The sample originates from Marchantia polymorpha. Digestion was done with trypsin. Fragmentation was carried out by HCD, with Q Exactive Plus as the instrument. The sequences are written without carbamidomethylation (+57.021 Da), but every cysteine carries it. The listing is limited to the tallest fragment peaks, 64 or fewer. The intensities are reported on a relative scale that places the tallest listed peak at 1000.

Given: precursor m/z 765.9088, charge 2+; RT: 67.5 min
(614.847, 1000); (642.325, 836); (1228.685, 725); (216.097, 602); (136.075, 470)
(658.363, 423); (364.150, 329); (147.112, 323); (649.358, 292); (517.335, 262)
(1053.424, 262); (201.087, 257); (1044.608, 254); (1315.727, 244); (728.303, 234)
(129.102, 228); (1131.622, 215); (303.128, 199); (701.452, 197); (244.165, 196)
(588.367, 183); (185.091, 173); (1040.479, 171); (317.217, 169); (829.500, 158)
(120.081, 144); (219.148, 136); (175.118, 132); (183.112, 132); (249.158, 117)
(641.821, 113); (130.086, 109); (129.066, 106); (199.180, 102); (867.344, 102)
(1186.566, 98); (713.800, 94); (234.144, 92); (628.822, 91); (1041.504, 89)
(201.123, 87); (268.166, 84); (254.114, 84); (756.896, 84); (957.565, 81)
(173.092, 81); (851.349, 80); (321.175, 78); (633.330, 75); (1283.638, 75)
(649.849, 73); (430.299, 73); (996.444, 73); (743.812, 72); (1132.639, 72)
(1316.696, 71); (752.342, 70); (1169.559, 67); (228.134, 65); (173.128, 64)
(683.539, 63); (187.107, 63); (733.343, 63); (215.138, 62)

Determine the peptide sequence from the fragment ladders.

The precursor's neutral mass is 1529.803 Da, given m/z 765.9088 and charge 2+.

y ions in order from the C-terminus, measured from water plus a proton (19.018):
y1 147.112: +128.094 = K
y3 317.217: +170.105 = a gap that fits A + V, or G + L/I (order open)
y4 430.299: +113.082 = L/I
y5 517.335: +87.036 = S
y6 588.367: +71.032 = A
y7 701.452: +113.085 = L/I
y8 829.500: +128.048 = Q
y9 957.565: +128.065 = Q
y10 1044.608: +87.043 = S
y11 1131.622: +87.014 = S
y12 1228.685: +97.063 = P
y13 1315.727: +87.042 = S
The gap from the last y ion to the whole peptide (MH+) is 215.08, which corresponds to a gap that fits N + T, or Q + S (order open)

Stepping through the b ions from the N-terminus, beginning from a proton (1.007):
b2 216.097: +215.090 = a gap that fits N + T, or Q + S (order open)
b3 303.128: +87.031 = S

Sequence with mass gaps: [215.090 Da]SPSSQQLASL[170.105 Da]K. I and L are not distinguished.

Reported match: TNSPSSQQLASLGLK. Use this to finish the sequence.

Gap 215.090 -> TN (215.091)
Gap 170.105 -> GL (170.106)
Total: 1529.805 Da calculated, 1529.803 Da from the precursor.

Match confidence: 0.99
What each peak is:
y(1)-18	129.102
y(1)-17	130.086
y(1)	147.112
internal SL-28	173.128
internal SL-18	183.112
internal SP	185.091
internal SL	201.123
b(2)	216.097
b(3)	303.128
y(3)	317.217
y(4)	430.299
y(5)	517.335
y(6)	588.367
y(12)(2+)	614.847
y(13)-18(2+)	649.358
y(13)-17(2+)	649.849
y(13)(2+)	658.363
y(7)	701.452
precursor-18(2+)	756.896
y(8)	829.500
y(9)	957.565
y(10)	1044.608
y(11)	1131.622
y(12)	1228.685
y(13)	1315.727